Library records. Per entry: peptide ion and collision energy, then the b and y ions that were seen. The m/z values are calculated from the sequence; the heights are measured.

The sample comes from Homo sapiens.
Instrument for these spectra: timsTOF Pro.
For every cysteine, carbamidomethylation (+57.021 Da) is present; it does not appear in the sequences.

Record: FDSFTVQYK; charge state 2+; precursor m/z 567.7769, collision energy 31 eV
```text
263.103(22%) = b2
310.176(33%) = y2
350.135(32%) = b3
438.235(35%) = y3
537.303(27%) = y4
598.251(24%) = b5
638.351(100%) = y5
785.419(41%) = y6
872.451(83%) = y7
987.478(11%) = y8
```

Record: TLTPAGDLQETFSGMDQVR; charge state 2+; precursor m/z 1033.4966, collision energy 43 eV
```text
215.139(59%) = b2
274.187(45%) = y2
316.187(52%) = b3
484.277(31%) = b5
541.298(23%) = b6
656.325(78%) = b7
705.335(100%) = y6
769.409(49%) = b8
792.367(93%) = y7
897.468(42%) = b9
939.435(75%) = y8
1026.510(27%) = b10
1040.483(26%) = y9
1127.558(29%) = b11
1169.526(37%) = y10
1274.626(20%) = b12
1297.584(52%) = y11
1410.668(32%) = y12
1525.695(51%) = y13
```

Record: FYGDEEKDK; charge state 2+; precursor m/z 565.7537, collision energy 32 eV
```text
262.140(3%) = y2
311.139(7%) = b2
368.160(3%) = b3
390.235(6%) = y3
483.187(1%) = b4
519.277(11%) = y4
612.230(2%) = b5
648.320(19%) = y5
741.273(4%) = b6
763.347(16%) = y6
820.368(100%) = y7
869.368(3%) = b7
983.432(31%) = y8
984.395(6%) = b8
```

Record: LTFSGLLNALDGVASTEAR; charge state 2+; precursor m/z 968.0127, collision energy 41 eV
```text
375.199(68%) = y3
449.239(38%) = b4
506.261(60%) = b5
563.278(53%) = y5
619.345(53%) = b6
634.315(51%) = y6
732.429(73%) = b7
733.384(46%) = y7
790.405(50%) = y8
846.472(59%) = b8
905.432(45%) = y9
917.509(50%) = b9
1018.516(40%) = y10
1089.553(100%) = y11
1203.596(34%) = y12
1316.680(22%) = y13
```

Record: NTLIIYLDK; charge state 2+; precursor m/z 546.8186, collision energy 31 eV
```text
262.140(22%) = y2
329.182(23%) = b3
375.224(28%) = y3
442.266(25%) = b4
538.287(66%) = y4
555.350(16%) = b5
651.371(78%) = y5
718.413(27%) = b6
764.455(100%) = y6
831.497(6%) = b7
877.539(32%) = y7
978.587(24%) = y8
```

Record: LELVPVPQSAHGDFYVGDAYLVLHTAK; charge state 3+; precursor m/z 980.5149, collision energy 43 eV
```text
243.134(59%) = b2
319.198(43%) = y3
356.218(98%) = b3
455.286(54%) = b4
456.257(20%) = y4
552.339(18%) = b5
569.341(44%) = y5
651.408(83%) = b6
668.409(32%) = y6
944.556(30%) = y8
962.976(45%) = b18^2
1015.594(33%) = y9
1080.026(7%) = b20^2
1136.568(51%) = b21^2
1145.069(82%) = y21^2
1187.642(20%) = y11
1194.603(27%) = y22^2
1243.129(100%) = y23^2
1292.663(59%) = y24^2
1349.205(69%) = y25^2
```

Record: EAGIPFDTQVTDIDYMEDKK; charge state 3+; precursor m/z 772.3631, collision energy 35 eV
```text
201.087(20%) = b2
258.108(100%) = b3
275.208(19%) = y2
371.193(63%) = b4
390.235(30%) = y3
464.708(22%) = y7^2
468.245(20%) = b5
519.277(23%) = y4
521.250(23%) = y8^2
629.287(16%) = y10^2
650.318(37%) = y5
678.821(19%) = y11^2
730.341(39%) = b7
742.851(24%) = y12^2
793.374(27%) = y13^2
813.381(35%) = y6
831.388(14%) = b8
850.888(24%) = y14^2
924.422(40%) = y15^2
928.408(59%) = y7
959.447(30%) = b9
972.948(31%) = y16^2
1029.490(29%) = y17^2
1041.492(49%) = y8
1058.001(18%) = y18^2
1058.515(33%) = b10
1156.519(40%) = y9
1257.567(56%) = y10
1274.590(14%) = b12
1356.635(13%) = y11
1484.694(10%) = y12
1585.741(22%) = y13
1700.768(5%) = y14
```

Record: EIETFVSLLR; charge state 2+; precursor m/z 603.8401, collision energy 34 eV
```text
372.177(88%) = b3
401.287(37%) = y3
488.319(77%) = y4
587.388(34%) = y5
734.456(100%) = y6
835.504(74%) = y7
919.477(34%) = b8
964.546(68%) = y8
```

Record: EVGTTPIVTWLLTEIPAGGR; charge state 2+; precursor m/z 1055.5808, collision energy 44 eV
```text
289.162(18%) = y3
387.187(11%) = b4
457.252(100%) = y5
488.235(16%) = b5
570.336(9%) = y6
585.288(9%) = b6
698.372(14%) = b7
699.378(32%) = y7
797.440(13%) = b8
800.426(26%) = y8
898.488(16%) = b9
913.510(38%) = y9
1026.594(20%) = y10
1084.567(9%) = b10
1197.651(19%) = b11
1212.674(9%) = y11
1310.735(7%) = b12
1313.721(8%) = y12
1411.783(3%) = b13
1412.790(10%) = y13
1622.927(8%) = y15
```

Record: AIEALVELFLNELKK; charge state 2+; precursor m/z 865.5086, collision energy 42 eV
```text
385.208(74%) = b4
498.292(78%) = b5
517.334(100%) = y4
597.361(79%) = b6
631.377(72%) = y5
726.403(47%) = b7
744.461(84%) = y6
839.487(50%) = b8
891.530(79%) = y7
1004.614(49%) = y8
1133.656(54%) = y9
1232.725(82%) = y10
1345.809(46%) = y11
```

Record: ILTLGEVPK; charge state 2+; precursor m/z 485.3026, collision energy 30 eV
```text
244.166(78%) = y2
343.234(45%) = y3
472.277(42%) = y4
529.298(31%) = y5
627.371(31%) = b6
642.382(60%) = y6
743.430(100%) = y7
856.514(67%) = y8
```

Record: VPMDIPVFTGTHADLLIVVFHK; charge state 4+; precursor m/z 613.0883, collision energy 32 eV
```text
284.172(17%) = y2
443.196(33%) = b4
530.309(100%) = y4
556.280(23%) = b5
629.377(33%) = y5
653.333(35%) = b6
741.358(30%) = b14^2
742.461(39%) = y6
797.900(47%) = b15^2
899.470(31%) = b8
1392.800(4%) = y12
```

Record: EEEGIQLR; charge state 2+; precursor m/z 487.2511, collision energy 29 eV
```text
288.203(74%) = y2
416.262(66%) = y3
529.346(59%) = y4
586.367(100%) = y5
715.410(67%) = y6
844.452(69%) = y7
```